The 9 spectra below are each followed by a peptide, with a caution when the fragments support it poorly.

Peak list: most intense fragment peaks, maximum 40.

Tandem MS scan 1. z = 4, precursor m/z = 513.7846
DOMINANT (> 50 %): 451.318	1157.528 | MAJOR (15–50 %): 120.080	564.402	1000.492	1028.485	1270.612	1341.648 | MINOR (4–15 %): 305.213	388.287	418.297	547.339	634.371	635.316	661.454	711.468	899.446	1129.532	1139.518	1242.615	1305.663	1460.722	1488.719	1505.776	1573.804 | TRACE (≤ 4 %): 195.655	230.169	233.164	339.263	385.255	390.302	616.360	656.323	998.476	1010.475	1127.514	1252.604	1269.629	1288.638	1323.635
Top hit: (tmtpro)-IESLNEEIAFLK(tmtpro) plus a calcium ion in place of two protons (+37.947 Da), site not determined
Confidence: 90%
Fragment matches:
120.080	imm F
305.213	cleaved tag
390.302	a(1)
418.297	b(1)
451.318	y(1)
547.339	b(2)
564.402	y(2)
616.360	b(3)-H2O
634.371	b(3)
711.468	y(3)
1000.492	a(6)
1010.475	b(6)-H2O
1028.485	b(6)
1129.532	a(7)
1139.518	b(7)-H2O
1157.528	b(7)
1242.615	a(8)
1252.604	b(8)-H2O
1270.612	b(8)
1288.638	y(8)-NH3
1305.663	y(8)
1323.635	b(9)-H2O
1341.648	b(9)
1460.722	a(10)
1488.719	b(10)
1505.776	y(10)

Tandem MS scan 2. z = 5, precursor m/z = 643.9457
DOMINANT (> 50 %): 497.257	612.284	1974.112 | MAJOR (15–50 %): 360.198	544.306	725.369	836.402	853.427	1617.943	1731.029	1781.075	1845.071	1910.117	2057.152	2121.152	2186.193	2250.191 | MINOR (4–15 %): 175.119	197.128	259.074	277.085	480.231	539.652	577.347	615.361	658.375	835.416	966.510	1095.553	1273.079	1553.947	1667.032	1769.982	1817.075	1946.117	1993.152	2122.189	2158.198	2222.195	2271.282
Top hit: unidentified

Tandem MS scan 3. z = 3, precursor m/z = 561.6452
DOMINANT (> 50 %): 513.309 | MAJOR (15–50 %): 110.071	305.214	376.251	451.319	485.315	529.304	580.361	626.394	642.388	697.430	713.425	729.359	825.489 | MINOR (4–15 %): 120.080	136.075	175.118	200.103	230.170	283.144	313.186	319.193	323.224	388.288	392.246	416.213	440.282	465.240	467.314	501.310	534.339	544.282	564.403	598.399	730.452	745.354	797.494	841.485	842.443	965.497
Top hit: [+304.2071]-AH[+15.9949]IAQLC[+45.9877]EK[+304.2071]
Confidence: 35%
Not ruled out: other 65%
Fragment matches:
110.071	imm H
305.214	cleaved tag
313.186	int(IAQ)
376.251	b(1)
451.319	y(1)
501.310	a(2)
529.304	b(2)
580.361	y(2)
642.388	b(3)
713.425	b(4)
729.359	y(3)
841.485	b(5)
842.443	y(4)

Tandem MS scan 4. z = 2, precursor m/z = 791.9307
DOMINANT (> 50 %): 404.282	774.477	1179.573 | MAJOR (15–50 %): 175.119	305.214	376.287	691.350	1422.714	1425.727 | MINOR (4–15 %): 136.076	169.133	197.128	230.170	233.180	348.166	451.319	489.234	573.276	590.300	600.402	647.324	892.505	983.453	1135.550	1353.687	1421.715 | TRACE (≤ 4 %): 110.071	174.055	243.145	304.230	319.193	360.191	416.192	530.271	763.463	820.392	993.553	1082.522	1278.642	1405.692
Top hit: (tmtpro)-VPVYETPAGW(kyn)R
Confidence: 90%
Modified residues: a TMTpro tag on the N-terminus and oxidation to kynurenine on W10 | Monoisotopic mass: 1581.8476 Da | Matched intensity: 69% | Order not fixed by the main ion series: P7-W10
Fragment matches:
136.076	imm Y
169.133	int(PV-CO)
175.119	y(1)
197.128	int(PV)
305.214	cleaved tag
348.166	y(2)-NH3
360.191	int(PVY)
376.287	a(1)
404.282	b(1)
416.192	int(PAGW(kyn))
489.234	int(PVYE)
573.276	y(5)-NH3
590.300	y(5)
600.402	b(3)
691.350	y(6)
763.463	b(4)
820.392	y(7)
892.505	b(5)
983.453	y(8)
993.553	b(6)
1082.522	y(9)
1179.573	y(10)

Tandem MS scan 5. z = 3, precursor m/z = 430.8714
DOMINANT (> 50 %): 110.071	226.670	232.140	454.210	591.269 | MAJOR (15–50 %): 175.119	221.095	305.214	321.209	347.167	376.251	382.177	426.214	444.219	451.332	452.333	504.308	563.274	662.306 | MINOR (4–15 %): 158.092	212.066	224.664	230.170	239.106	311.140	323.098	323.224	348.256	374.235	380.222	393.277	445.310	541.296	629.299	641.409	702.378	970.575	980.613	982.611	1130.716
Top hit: [+304.2071]-C[+45.9877]HAANPN[+0.9840]GR
Confidence: 90%
Fragment matches:
110.071	imm H
158.092	y(1)-NH3
175.119	y(1)
232.140	y(2)
305.214	cleaved tag
347.167	y(3)
426.214	a(1)
444.219	y(4)
454.210	b(1)
563.274	a(2)
591.269	b(2)
629.299	y(6)
662.306	b(3)

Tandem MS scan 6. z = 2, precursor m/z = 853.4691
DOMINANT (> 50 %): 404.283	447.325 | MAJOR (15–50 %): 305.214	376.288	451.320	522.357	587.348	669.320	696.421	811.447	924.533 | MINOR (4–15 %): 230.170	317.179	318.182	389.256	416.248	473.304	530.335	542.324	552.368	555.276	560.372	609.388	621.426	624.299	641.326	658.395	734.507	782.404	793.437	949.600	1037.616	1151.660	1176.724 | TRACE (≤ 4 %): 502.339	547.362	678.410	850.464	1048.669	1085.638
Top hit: [+304.2071]-VC[+47.9847]NLIDSGTK[+304.2071]
Confidence: 40%
Not ruled out: other 60%
Fragment matches:
305.214	cleaved tag
376.288	a(1)
404.283	b(1)
451.320	y(1)
552.368	y(2)
555.276	b(2)
609.388	y(3)
641.326	a(3)
669.320	b(3)
678.410	y(4)-H2O
696.421	y(4)
782.404	b(4)
793.437	y(5)-H2O
811.447	y(5)
924.533	y(6)
1037.616	y(7)
1151.660	y(8)

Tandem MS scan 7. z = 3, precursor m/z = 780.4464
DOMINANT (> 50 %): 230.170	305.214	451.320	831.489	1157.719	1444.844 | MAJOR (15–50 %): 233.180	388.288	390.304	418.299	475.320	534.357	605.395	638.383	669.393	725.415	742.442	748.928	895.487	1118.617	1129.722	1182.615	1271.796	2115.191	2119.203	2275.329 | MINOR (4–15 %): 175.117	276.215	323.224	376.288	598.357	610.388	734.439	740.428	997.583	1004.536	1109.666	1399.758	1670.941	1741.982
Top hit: (tmtpro)-LGYSK(tmtpro)PW(kyn)PEAM(ox)K(tmtpro)
Confidence: 90%
Modified residues: a TMTpro tag on the N-terminus, a TMTpro tag on K5, oxidation to kynurenine on W7, oxidation on M11 and a TMTpro tag on K12 | Monoisotopic mass: 2338.3177 Da | Matched intensity: 67% | Order not fixed by the main ion series: P6-W7, P8-E9
Fragment matches:
305.214	cleaved tag
390.304	a(1)
418.299	b(1)
451.320	y(1)
475.320	b(2)
534.357	y(2)-CH4SO
598.357	y(2)
605.395	y(3)-CH4SO
610.388	a(3)
638.383	b(3)
669.393	y(3)
725.415	b(4)
734.439	y(4)-CH4SO
740.428	int(GYSK(tmtpro))
831.489	y(5)-CH4SO
895.487	y(5)
1118.617	y(7)-CH4SO
1129.722	a(5)
1157.719	b(5)
1182.615	y(7)
1444.844	b(7)
1670.941	b(9)
1741.982	b(10)

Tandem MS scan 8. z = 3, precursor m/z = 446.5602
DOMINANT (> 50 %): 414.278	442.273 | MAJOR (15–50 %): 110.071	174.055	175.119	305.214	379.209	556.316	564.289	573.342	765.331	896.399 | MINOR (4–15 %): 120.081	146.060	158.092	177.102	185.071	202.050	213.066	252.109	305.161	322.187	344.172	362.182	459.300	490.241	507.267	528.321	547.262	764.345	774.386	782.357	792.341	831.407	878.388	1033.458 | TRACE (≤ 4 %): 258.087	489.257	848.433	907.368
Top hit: (tmtpro)-HNW(diox)GQGFR
Confidence: 90%
Modified residues: a TMTpro tag on the N-terminus and dioxidation on W3 | Monoisotopic mass: 1336.6597 Da | Matched intensity: 79% | Order not fixed by the main ion series: none
Fragment matches:
110.071	imm H
120.081	imm F
158.092	y(1)-NH3
175.119	y(1)
305.161	y(2)-NH3
305.214	cleaved tag
322.187	y(2)
362.182	y(3)-NH3
379.209	y(3)
414.278	a(1)
442.273	b(1)
489.257	y(4)-H2O
490.241	y(4)-NH3
507.267	y(4)
528.321	a(2)
547.262	y(5)-NH3
556.316	b(2)
564.289	y(5)
765.331	y(6)-NH3
774.386	b(3)
782.357	y(6)
831.407	b(4)
896.399	y(7)

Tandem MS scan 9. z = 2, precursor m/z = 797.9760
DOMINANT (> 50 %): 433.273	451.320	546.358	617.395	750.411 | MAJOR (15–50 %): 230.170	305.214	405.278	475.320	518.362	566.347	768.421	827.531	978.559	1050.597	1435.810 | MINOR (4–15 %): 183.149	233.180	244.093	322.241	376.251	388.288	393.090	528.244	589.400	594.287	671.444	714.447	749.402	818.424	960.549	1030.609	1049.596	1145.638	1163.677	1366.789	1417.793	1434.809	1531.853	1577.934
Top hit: (tmtpro)-QLAPIW(ox)DK(tmtpro)
Confidence: 90%
Modified residues: a TMTpro tag on the N-terminus, oxidation on W6 and a TMTpro tag on K8 | Monoisotopic mass: 1593.9376 Da | Matched intensity: 72% | Order not fixed by the main ion series: none
Fragment matches:
305.214	cleaved tag
405.278	a(1)
433.273	b(1)
451.320	y(1)
518.362	a(2)
528.244	int(PIW(ox)D)
546.358	b(2)
566.347	y(2)
589.400	a(3)
617.395	b(3)
714.447	b(4)
750.411	y(3)-H2O
768.421	y(3)
827.531	b(5)
960.549	y(5)-H2O
978.559	y(5)
1049.596	y(6)

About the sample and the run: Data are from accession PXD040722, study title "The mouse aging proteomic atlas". Organism of origin: Mus musculus. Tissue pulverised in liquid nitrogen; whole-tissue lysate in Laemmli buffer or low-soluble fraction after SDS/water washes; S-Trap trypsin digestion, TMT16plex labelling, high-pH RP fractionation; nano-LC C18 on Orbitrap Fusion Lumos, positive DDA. For digestion, trypsin was used. Acquisition was done on Orbitrap Fusion Lumos.